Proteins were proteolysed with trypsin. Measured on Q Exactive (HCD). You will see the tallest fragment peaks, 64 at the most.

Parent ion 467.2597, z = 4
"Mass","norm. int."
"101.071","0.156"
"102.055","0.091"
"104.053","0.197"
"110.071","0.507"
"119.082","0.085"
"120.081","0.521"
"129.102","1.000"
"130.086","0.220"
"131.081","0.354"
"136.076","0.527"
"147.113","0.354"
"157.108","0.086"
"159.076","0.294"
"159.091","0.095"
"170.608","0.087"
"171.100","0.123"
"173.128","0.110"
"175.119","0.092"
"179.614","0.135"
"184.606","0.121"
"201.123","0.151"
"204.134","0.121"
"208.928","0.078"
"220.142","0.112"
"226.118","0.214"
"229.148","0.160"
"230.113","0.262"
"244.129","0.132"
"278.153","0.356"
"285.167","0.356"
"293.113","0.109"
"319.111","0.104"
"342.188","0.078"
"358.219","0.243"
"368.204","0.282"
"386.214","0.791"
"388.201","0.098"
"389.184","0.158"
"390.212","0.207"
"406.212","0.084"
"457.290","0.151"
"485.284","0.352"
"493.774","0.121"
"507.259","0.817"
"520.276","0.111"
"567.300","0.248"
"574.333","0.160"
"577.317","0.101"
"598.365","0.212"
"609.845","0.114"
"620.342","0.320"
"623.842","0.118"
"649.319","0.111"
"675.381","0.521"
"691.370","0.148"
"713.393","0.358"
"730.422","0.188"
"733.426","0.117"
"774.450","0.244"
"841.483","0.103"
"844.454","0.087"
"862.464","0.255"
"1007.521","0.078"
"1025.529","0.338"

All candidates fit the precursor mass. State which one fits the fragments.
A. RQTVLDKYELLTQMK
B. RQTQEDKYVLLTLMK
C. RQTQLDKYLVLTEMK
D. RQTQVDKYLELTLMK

A: RQTVLDKYELLTQMK.

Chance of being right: 99%
Matched peaks:
mz,ion
101.071,Q immonium
102.055,E immonium
104.053,M immonium
129.102,y1-H2O+
130.086,y1-NH3+
136.076,Y immonium
147.113,y1+
173.128,internal-TV-CO
184.606,b3-H2O++
201.123,internal-TV
230.113,internal-QT
244.129,internal-DK
278.153,y2+
285.167,b2+
293.113,internal-YE
358.219,a3+
368.204,b3-H2O+
386.214,b3+
388.201,y3-H2O+
389.184,y3-NH3+
406.212,y3+
457.290,a4+
485.284,b4+
493.774,b8-H2O++
507.259,y4+
520.276,internal-LDKY
567.300,b9++
577.317,y9++
598.365,b5+
620.342,y5+
623.842,b10++
691.370,y11++
713.393,b6+
733.426,y6+
841.483,b7+
844.454,y7-H2O+
862.464,y7+
1007.521,y8-H2O+
1025.529,y8+